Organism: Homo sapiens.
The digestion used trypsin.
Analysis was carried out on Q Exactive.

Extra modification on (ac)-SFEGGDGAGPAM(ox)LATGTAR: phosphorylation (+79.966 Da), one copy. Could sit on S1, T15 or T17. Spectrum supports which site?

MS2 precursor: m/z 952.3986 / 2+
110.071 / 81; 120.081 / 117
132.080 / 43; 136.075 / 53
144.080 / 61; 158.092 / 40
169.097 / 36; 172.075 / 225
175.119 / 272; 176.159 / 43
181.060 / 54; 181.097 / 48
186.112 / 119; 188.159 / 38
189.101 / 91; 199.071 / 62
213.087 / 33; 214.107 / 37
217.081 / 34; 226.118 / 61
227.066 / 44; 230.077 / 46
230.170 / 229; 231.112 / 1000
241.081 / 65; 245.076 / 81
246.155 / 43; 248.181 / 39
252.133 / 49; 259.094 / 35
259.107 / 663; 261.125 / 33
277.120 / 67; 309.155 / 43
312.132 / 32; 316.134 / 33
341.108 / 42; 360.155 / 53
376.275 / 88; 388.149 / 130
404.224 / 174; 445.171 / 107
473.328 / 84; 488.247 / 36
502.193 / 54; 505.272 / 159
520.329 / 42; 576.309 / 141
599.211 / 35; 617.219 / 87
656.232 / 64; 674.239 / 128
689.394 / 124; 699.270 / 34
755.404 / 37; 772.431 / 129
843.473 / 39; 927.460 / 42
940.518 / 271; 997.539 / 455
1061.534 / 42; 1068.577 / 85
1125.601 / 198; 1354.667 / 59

Site: S1. Peptide: (ac)-S(ph)FEGGDGAGPAM(ox)LATGTAR. Modification at S1 explains y(5) at 505.272, y(6) at 576.309 and y(7) at 689.394; modification at T15 does not. ion(s): y(4) at 404.224, y(5) at 505.272 and y(6) at 576.309 | fits: S1 | does not fit: T17.

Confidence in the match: 0.99
Peak labels:
175.119: y(1) +R
246.155: y(2) +A
404.224: y(4) +GT
505.272: y(5) +T
576.309: y(6) +A
689.394: y(7) +L
1061.534: y(11)
158.092: y(1)-NH3
488.247: y(5)-NH3
772.431: y(8)-CH4SO
940.518: y(10)-CH4SO
997.539: y(11)-CH4SO
1068.577: y(12)-CH4SO
1125.601: y(13)-CH4SO
1354.667: y(16)-CH4SO
259.107: b(2)-H3PO4
388.149: b(3)-H3PO4
445.171: b(4)-H3PO4
502.193: b(5)-H3PO4
617.219: b(6)-H3PO4
674.239: b(7)-H3PO4
226.118: int AGP
230.077: int GGD
316.134: int PAM(ox)
120.081: Imm-F